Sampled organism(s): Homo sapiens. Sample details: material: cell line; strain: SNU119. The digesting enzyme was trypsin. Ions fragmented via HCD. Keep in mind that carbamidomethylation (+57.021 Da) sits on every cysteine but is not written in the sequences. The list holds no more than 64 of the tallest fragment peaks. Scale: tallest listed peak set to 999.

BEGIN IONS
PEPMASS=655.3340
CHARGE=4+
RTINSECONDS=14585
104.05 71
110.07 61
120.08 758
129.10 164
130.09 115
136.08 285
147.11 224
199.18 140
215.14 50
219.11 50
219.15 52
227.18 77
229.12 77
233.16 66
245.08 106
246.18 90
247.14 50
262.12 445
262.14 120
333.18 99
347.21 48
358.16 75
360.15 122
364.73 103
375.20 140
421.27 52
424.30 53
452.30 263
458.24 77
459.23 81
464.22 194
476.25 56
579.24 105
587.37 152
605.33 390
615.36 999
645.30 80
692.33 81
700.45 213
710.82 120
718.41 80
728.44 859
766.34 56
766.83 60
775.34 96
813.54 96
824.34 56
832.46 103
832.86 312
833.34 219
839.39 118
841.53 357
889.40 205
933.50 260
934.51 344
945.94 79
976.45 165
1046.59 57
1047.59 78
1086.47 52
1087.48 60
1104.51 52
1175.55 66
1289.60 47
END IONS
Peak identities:
104.05,M immonium
110.07,H immonium
120.08,b2-17(2+)
129.10,y1-18
130.09,y1-17
136.08,Y immonium
147.11,y1
199.18,IL-28 internal
227.18,IL internal
229.12,LD internal
245.08,DE internal
262.14,y2
333.18,y3
358.16,LDE internal
364.73,b6(2+)
421.27,b7(2+)
424.30,a4
452.30,b4
464.22,y4
579.24,y5
587.37,a5
615.36,b5
645.30,y11(2+)
692.33,y6
700.45,a6
710.82,y12(2+)
728.44,b6
766.34,y13-18(2+)
766.83,y13-17(2+)
775.34,y13(2+)
813.54,a7
824.34,y14-17(2+)
832.86,y14(2+)
839.39,y7
841.53,b7
889.40,y15(2+)
945.94,y16(2+)
976.45,y8
1087.48,y9-17
1104.51,y9
1175.55,y10
1289.60,y11
Top hit: RVPVYILLDEMNAQHFLDMADK (prob. 99%)
PTMs: none | Elemental formula: C117H184N30O34S2 | Monoisotopic mass: 2617.3033 Da | Mass error: +1.4 ppm | Source protein: Protein FAM83H (FAM83H, Q6ZRV2) | Residues: 174-195 | Precursor neutral mass: 2617.307 Da | Order taken from the database: R1-V4